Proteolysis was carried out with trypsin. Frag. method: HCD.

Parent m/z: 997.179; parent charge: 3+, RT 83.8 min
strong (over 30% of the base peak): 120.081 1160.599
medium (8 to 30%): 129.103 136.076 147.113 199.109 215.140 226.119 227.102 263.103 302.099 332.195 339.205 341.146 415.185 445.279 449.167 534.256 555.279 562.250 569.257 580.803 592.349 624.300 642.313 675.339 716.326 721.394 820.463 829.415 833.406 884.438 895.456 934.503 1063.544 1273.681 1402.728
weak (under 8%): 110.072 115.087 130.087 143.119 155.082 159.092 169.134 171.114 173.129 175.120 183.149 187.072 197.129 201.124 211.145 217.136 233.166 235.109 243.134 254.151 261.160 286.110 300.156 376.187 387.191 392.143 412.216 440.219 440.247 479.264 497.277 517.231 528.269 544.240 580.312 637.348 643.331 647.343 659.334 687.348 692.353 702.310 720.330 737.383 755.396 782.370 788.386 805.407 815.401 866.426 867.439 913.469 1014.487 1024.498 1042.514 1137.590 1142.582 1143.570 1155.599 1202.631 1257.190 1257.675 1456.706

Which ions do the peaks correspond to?
120.08 immonium F | 129.10 y1-H2O | 130.09 y1-NH3 | 143.12 int(GI-CO) | 147.11 y1 | 171.11 int(GI) | 173.13 int(SI-CO) | 183.15 int(LP-CO) | 187.07 int(EG) | 197.13 int(LT-H2O) | 199.11 int(TP) | 201.12 int(SI) | 211.15 int(LP) | 215.14 int(LT) | 226.12 int(PQ) | 227.10 int(PE) | 233.17 int(FL-CO) | 235.11 a2 | 243.13 int(IE) | 261.16 int(FL) | 263.10 b2 | 300.16 int(EGI) | 302.10 int(DEG) | 332.20 y3 | 339.21 int(PQL) | 341.15 int(PEN) | 376.19 int(VEF) | 392.14 b3 | 415.19 int(DEGI) | 445.28 y4 | 449.17 b4 | 534.26 a5 | 544.24 b5-H2O | 555.28 int(PQLTD) | 562.25 b5 | 569.26 int(PENVE) | 580.80 y10 2+ | 592.35 y5 | 637.35 y11 2+ | 642.31 int(PQLTDS) | 647.34 a6 | 675.34 b6 | 716.33 int(PENVEF) | 721.39 y6 | 805.41 a8 | 815.40 b8-H2O | 820.46 y7 | 833.41 b8 | 934.50 y8 | 1063.54 y9 | 1142.58 y10-H2O | 1143.57 y10-NH3 | 1160.60 y10 | 1273.68 y11 | 1402.73 y12 | 1456.71 b14-H2O

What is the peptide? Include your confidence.
FDEGIIGTPQLTDSIELPENVEFLGQK (prob. 0.90)

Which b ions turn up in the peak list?
b2, b3, b4, b5, b6 and b8.

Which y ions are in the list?
y1, y3, y4, y5, y6, y7, y8, y9, y10, y11 and y12.

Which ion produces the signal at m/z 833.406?
m/z 833.406, ion b8, the first 8 residues (FDEGIIGT), charge 1+.

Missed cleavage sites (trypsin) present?
The peptide contains none.